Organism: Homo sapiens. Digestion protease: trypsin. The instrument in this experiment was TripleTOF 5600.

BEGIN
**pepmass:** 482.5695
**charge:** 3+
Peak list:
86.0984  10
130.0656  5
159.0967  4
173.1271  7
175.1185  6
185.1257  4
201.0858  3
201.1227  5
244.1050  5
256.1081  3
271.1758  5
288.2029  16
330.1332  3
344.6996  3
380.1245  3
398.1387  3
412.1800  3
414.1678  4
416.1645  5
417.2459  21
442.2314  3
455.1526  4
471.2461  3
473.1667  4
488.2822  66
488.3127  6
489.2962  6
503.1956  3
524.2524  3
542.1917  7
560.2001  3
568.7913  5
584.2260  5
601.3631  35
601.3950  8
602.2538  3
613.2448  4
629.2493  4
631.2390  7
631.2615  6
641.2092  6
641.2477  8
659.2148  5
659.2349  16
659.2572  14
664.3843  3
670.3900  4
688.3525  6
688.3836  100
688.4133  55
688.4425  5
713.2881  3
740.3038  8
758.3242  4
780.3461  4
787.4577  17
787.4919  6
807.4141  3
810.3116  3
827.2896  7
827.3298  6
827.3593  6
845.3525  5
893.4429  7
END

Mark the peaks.
175.1185  y1+ +R
288.2029  y2+ +L
417.2459  y3+ +E
488.2822  y4+ +A
601.3631  y5+ +L
344.6996  y6++ +S
787.4577  y7+ +V
473.1667  b6+
659.2349  b7+ +W
758.3242  b8+ +V
845.3525  b9+ +S
271.1758  y2-NH3+
670.3900  y6-H2O+
455.1526  b6-H2O+
740.3038  b8-H2O+
827.3298  b9-H2O+
86.0984  immonium L/I

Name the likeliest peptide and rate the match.
AGDGDGWVSLAELR
Confidence: 99%